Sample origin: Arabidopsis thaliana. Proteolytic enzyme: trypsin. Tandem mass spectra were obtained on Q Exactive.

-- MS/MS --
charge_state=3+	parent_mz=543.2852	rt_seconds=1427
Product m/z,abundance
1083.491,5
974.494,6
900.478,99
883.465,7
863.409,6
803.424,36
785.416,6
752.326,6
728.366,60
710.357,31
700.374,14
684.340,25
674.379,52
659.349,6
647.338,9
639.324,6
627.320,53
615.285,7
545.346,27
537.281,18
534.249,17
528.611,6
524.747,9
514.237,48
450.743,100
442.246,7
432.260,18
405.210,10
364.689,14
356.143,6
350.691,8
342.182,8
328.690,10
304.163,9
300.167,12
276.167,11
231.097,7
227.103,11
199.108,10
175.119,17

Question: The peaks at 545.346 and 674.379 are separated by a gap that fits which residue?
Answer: The spacing comes out at 129.033. That corresponds to glutamate (E), residue mass 129.043.

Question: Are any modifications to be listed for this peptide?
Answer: No.

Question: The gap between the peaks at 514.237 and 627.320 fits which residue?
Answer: It works out to 113.083, which fits leucine or isoleucine (L/I) (residue mass 113.084).

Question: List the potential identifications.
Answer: ANRGDLTPEELKER - 99%

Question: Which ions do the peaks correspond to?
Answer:
y7++: 450.743
y7+: 900.478
b7+: 728.366
b6+: 627.320
y5+: 674.379
b5+: 514.237
y6+: 803.424
b7-H2O+: 710.357
y4+: 545.346
y3+: 432.260
precursor-H2O+++: 537.281
y1+: 175.119
b7++: 364.689
a7+: 700.374
internal PE: 227.103
y5-H2O++: 328.690
internal TP: 199.108
y2+: 304.163
b3+: 342.182
y7-NH3+: 883.465
y6-H2O+: 785.416
internal PEE: 356.143
b10+: 1083.491

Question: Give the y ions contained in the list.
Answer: y1, y2, y3, y4, y5, y6 and y7.

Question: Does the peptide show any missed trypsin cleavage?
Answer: 2, located after R3 and K12.

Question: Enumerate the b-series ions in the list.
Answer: b3, b5, b6, b7 and b10.